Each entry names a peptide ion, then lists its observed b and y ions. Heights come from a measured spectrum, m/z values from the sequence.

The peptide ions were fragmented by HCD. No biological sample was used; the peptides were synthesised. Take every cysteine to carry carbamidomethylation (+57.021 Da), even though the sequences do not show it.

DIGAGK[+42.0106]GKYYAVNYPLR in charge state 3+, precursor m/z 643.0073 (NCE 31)
[175.119, 10] y1+
[229.118, 24] b2+
[286.140, 22] b3+
[288.203, 1] y2+
[357.177, 3] b4+
[385.256, 29] y3+
[414.198, 1] b5+
[548.319, 24] y4+
[584.304, 6] b6+
[643.848, 3] y10++
[662.362, 56] y5+
[672.359, 7] y11++
[757.412, 8] y12++
[761.430, 29] y6+
[769.420, 3] b8+
[785.922, 24] y13++
[821.441, 9] y14++
[832.468, 34] y7+
[849.952, 100] y15++
[932.484, 9] b9+
[995.531, 25] y8+
[1095.547, 3] b10+
[1158.594, 30] y9+
[1166.584, 6] b11+
[1286.689, 4] y10+
[1343.711, 14] y11+

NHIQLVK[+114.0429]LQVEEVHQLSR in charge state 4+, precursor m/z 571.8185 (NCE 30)
[175.119, 6] y1+
[247.130, 4] b4++
[252.109, 45] b2+
[262.151, 10] y2+
[303.672, 2] b5++
[320.680, 24] y5++
[353.206, 2] b6++
[365.193, 30] b3+
[366.196, 6] y9+++
[370.214, 24] y6++
[375.235, 17] y3+
[408.883, 1] y10+++
[434.735, 10] y7++
[446.577, 4] y11+++
[474.275, 11] b7++
[493.252, 52] b4+
[499.257, 29] y8++
[503.294, 46] y4+
[527.290, 31] y12+++
[530.817, 4] b8++
[548.791, 79] y9++
[560.313, 12] y13+++
[594.846, 5] b9++
[598.007, 4] y14+++
[606.336, 87] b5+
[612.820, 57] y10++
[637.346, 2] b15+++
[640.353, 50] y5+
[640.694, 6] y15+++
[669.362, 100] y11++
[678.388, 7] y16+++
[705.404, 82] b6+
[708.902, 2] b11++
[724.075, 2] y17+++
[739.421, 16] y6+
[773.423, 3] b12++
[790.431, 50] y12++
[839.965, 8] y13++
[868.464, 15] y7+
[896.507, 6] y14++
[947.542, 9] b7+
[997.506, 29] y8+
[1060.626, 2] b8+
[1096.575, 19] y9+
[1224.633, 5] y10+
[1337.717, 2] y11+

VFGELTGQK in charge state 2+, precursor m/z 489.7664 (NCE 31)
[147.113, 7] y1+
[247.144, 14] b2+
[275.171, 3] y2+
[304.166, 3] b3+
[332.193, 11] y3+
[433.241, 13] y4+
[440.232, 5] y8++
[546.325, 13] y5+
[675.367, 8] y6+
[732.389, 100] y7+
[879.457, 42] y8+

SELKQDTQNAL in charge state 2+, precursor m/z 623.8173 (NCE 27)
[132.102, 15] y1+
[203.139, 35] y2+
[217.082, 55] b2+
[317.182, 14] y3+
[330.166, 12] b3+
[401.701, 4] b7++
[445.241, 3] y4+
[458.261, 3] b4+
[465.730, 13] b8++
[515.780, 3] y9++
[522.751, 87] b9++
[546.288, 3] y5+
[558.270, 100] b10++
[586.320, 11] b5+
[701.346, 18] b6+
[789.374, 3] y7+
[802.394, 17] b7+
[917.469, 14] y8+
[930.453, 39] b8+
[1030.553, 14] y9+
[1044.496, 26] b9+
[1115.533, 8] b10+

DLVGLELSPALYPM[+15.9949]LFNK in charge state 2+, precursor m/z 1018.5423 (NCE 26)
[147.113, 7] y1+
[229.118, 9] b2+
[261.156, 8] y2+
[328.187, 6] b3+
[385.208, 22] b4+
[498.292, 12] b5+
[521.308, 11] y4+
[627.335, 27] b6+
[740.419, 22] b7+
[765.396, 47] y6+
[827.451, 28] b8+
[928.460, 28] y7+
[1041.544, 9] y8+
[1209.634, 100] y10+
[1271.688, 8] b12+
[1296.666, 51] y11+
[1409.750, 18] y12+
[1538.792, 8] y13+

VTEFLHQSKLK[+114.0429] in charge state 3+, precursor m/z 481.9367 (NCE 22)
[201.123, 14] b2+
[261.156, 3] y1+
[374.240, 1] y2+
[427.746, 5] y6++
[484.288, 3] y7++
[557.822, 11] y8++
[589.367, 2] y4+
[622.343, 79] y9++
[672.867, 100] y10++
[717.425, 2] y5+
[854.484, 2] y6+

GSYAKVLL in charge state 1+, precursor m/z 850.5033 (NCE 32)
[245.186, 2] y2+
[308.124, 48] b3+
[379.161, 64] b4+
[472.349, 13] y4+
[507.256, 17] b5+
[543.386, 3] y5+
[606.325, 100] b6+
[719.409, 32] b7+

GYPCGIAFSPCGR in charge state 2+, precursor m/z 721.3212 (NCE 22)
[221.092, 1] b2+
[489.224, 3] y4+
[576.256, 5] y5+
[611.279, 100] y11++
[648.281, 5] b6+
[692.810, 1] y12++
[719.318, 2] b7+
[723.324, 5] y6+
[794.361, 11] y7+
[866.387, 2] b8+
[907.445, 1] y8+
[953.419, 2] b9+
[964.467, 4] y9+
[1124.498, 2] y10+
[1221.550, 4] y11+

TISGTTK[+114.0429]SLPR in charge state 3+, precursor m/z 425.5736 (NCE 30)
[175.119, 31] y1+
[215.139, 26] b2+
[272.172, 62] y2+
[357.716, 12] y5++
[385.256, 21] y3+
[402.217, 13] b7++
[408.240, 17] y6++
[458.764, 12] y7++
[472.288, 100] y4+
[487.275, 6] y8++
[502.275, 12] b9++
[530.791, 19] y9++
[561.288, 59] b6+
[714.426, 29] y5+
[803.426, 9] b7+
[815.473, 24] y6+
[916.521, 5] y7+
[973.543, 3] y8+

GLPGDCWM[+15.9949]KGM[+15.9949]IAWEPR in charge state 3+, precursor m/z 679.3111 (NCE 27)
[171.113, 18] b2+
[175.119, 12] y1+
[272.172, 76] y2+
[401.214, 12] y3+
[552.287, 12] y9++
[587.294, 35] y4+
[625.805, 12] y10++
[658.331, 53] y5+
[718.844, 12] y11++
[771.415, 24] y6+
[798.860, 18] y12++
[856.373, 12] y13++
[884.884, 29] y14++
[933.410, 100] y15++
[975.472, 12] y8+

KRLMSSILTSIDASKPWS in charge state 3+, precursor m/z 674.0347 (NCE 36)
[106.050, 15] y1+
[285.203, 3] b2+
[292.129, 13] y2+
[352.200, 9] b6++
[389.182, 100] y3+
[398.287, 3] b3+
[408.742, 28] b7++
[465.284, 15] b8++
[515.807, 7] b9++
[517.277, 19] y4+
[529.328, 7] b4+
[559.324, 10] b10++
[604.309, 16] y5+
[615.866, 1] b11++
[616.360, 6] b5+
[673.379, 7] b12++
[675.346, 21] y6+
[703.392, 21] b6+
[752.414, 1] b14++
[790.373, 45] y7+
[816.476, 51] b7+
[903.457, 12] y8+
[929.560, 22] b8+
[990.489, 10] y9+
[1030.608, 4] b9+
[1091.537, 9] y10+
[1117.640, 6] b10+
[1204.621, 1] y11+